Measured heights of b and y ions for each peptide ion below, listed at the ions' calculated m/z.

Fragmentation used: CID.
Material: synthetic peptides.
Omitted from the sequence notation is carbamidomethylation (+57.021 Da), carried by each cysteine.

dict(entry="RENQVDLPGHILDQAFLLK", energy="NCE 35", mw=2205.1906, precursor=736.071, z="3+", peaks=[(260.1969,50,"y2"),(264.6299,40,"b4^2"),(371.6776,10,"b6^2"),(373.2809,60,"y3"),(400.1939,20,"b3"),(428.2196,20,"b7^2"),(474.2816,20,"y8^2"),(476.7460,10,"b8^2"),(505.2567,20,"b9^2"),(520.3494,90,"y4"),(528.2525,70,"b4"),(530.8237,10,"y9^2"),(573.7861,760,"b10^2"),(591.3865,70,"y5"),(599.3531,310,"y10^2"),(627.3209,90,"b5"),(627.8639,160,"y11^2"),(630.3282,610,"b11^2"),(676.3903,700,"y12^2"),(686.8702,270,"b12^2"),(719.4450,430,"y6"),(742.3478,970,"b6"),(744.3837,210,"b13^2"),(790.4457,30,"y14^2"),(808.4130,140,"b14^2"),(834.4720,370,"y7"),(839.9800,40,"y15^2"),(843.9315,400,"b15^2"),(855.4319,680,"b7"),(904.0093,60,"y16^2"),(917.4658,490,"b16^2"),(947.5560,1000,"y8"),(952.4847,20,"b8"),(961.0307,50,"y17^2"),(974.0078,470,"b17^2"),(1009.5061,260,"b9"),(1025.5520,10,"y18^2"),(1030.5498,330,"b18^2"),(1060.6401,470,"y9"),(1146.5651,60,"b10"),(1197.6990,50,"y10"),(1254.7205,70,"y11"),(1259.6492,10,"b11"),(1351.7732,60,"y12")])

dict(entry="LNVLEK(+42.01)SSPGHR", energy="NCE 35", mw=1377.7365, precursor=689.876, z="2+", peaks=[(228.1343,190,"b2"),(312.1779,30,"y2"),(327.2027,250,"b3"),(369.1993,50,"y3"),(370.2211,10,"b6^2"),(405.7145,40,"y7^2"),(413.7371,30,"b7^2"),(440.2867,170,"b4"),(457.2531,20,"b8^2"),(466.2521,1000,"y4"),(470.2358,40,"y8^2"),(526.7778,200,"y9^2"),(534.2902,20,"b10^2"),(553.2841,490,"y5"),(569.3293,110,"b5"),(576.3120,440,"y10^2"),(602.8196,60,"b11^2"),(633.3335,130,"y11^2"),(640.3162,690,"y6"),(739.4349,200,"b6"),(810.4217,580,"y7"),(826.4669,110,"b7"),(913.4989,110,"b8"),(939.4643,760,"y8"),(1052.5483,440,"y9"),(1067.5731,10,"b10"),(1151.6167,90,"y10"),(1204.6321,200,"b11")])

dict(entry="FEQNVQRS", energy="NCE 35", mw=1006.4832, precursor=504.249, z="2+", peaks=[(245.1426,30,"y4^2"),(262.1510,440,"y2"),(277.1183,550,"b2"),(366.1934,260,"y6^2"),(390.2096,900,"y3"),(405.1768,210,"b3"),(430.7147,60,"y7^2"),(451.7276,910,"b7^2"),(489.2780,270,"y4"),(519.2198,90,"b4"),(603.3209,510,"y5"),(618.2882,400,"b5"),(731.3795,1000,"y6"),(746.3468,150,"b6"),(860.4221,50,"y7")])

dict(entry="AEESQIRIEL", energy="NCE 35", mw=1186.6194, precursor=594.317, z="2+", peaks=[(201.0870,77,"b2"),(261.1445,46,"y2"),(330.1296,46,"b3"),(374.2286,62,"y3"),(407.7063,31,"b7^2"),(417.1616,31,"b4"),(464.2484,77,"b8^2"),(494.2771,92,"y8^2"),(528.7697,1000,"b9^2"),(530.3297,338,"y4"),(545.2202,138,"b5"),(558.7984,62,"y9^2"),(643.4138,246,"y5"),(658.3043,138,"b6"),(771.4723,62,"y6"),(814.4053,200,"b7"),(858.5043,108,"y7"),(927.4894,261,"b8"),(987.5469,108,"y8"),(1056.5320,92,"b9")])

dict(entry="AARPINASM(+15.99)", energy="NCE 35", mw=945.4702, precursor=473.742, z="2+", peaks=[(166.0532,488,"y1"),(253.0853,439,"y2"),(299.1826,390,"b3"),(324.1224,159,"y3"),(347.7034,37,"b7^2"),(391.2194,134,"b8^2"),(396.2354,24,"b4"),(402.7053,61,"y7^2"),(438.1653,219,"y4"),(509.3195,256,"b5"),(623.3624,281,"b6"),(648.3021,366,"y6"),(694.3995,720,"b7"),(781.4315,1000,"b8"),(804.4033,37,"y7")])

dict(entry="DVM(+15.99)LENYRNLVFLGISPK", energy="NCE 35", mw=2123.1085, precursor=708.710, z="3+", peaks=[(244.1656,70,"y2"),(331.1976,220,"y3"),(362.1380,60,"b3"),(381.2314,30,"y7^2"),(430.7657,20,"y8^2"),(444.2816,90,"y4"),(475.2221,50,"b4"),(501.3031,480,"y5"),(519.2397,30,"b8^2"),(544.3292,10,"y10^2"),(576.2611,130,"b9^2"),(604.2647,50,"b5"),(614.3872,200,"y6"),(622.3797,70,"y11^2"),(632.8032,520,"b10^2"),(682.3373,1000,"b11^2"),(755.8716,250,"b12^2"),(761.4556,980,"y7"),(812.4136,630,"b13^2"),(825.4541,230,"y14^2"),(840.9243,480,"b14^2"),(860.5240,370,"y8"),(881.9962,350,"y15^2"),(897.4664,590,"b15^2"),(940.9824,360,"b16^2"),(955.5139,500,"y16^2"),(973.6081,20,"y9"),(989.5088,10,"b17^2"),(1037.4720,10,"b8"),(1087.6510,30,"y10"),(1151.5150,40,"b9"),(1264.5990,40,"b10"),(1363.6675,40,"b11")])

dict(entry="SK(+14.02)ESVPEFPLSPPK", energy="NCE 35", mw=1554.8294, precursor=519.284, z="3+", peaks=[(244.1656,10,"y2"),(319.6972,580,"y6^2"),(321.6765,50,"b6^2"),(341.2183,90,"y3"),(386.1978,100,"b7^2"),(393.2314,290,"y7^2"),(428.2504,100,"y4"),(446.2245,140,"b4"),(457.7527,20,"y8^2"),(459.7320,670,"b8^2"),(506.2791,1000,"y9^2"),(508.2584,70,"b9^2"),(541.3344,50,"y5"),(545.2930,410,"b5"),(555.8134,10,"y10^2"),(564.8004,50,"b10^2"),(599.3293,60,"y11^2"),(608.3164,110,"b11^2"),(638.3872,530,"y6"),(656.8428,20,"b12^2"),(663.8506,50,"y12^2"),(705.3692,30,"b13^2"),(771.3883,170,"b7"),(785.4556,100,"y7"),(914.4982,20,"y8"),(918.4567,200,"b8"),(1011.5510,20,"y9")])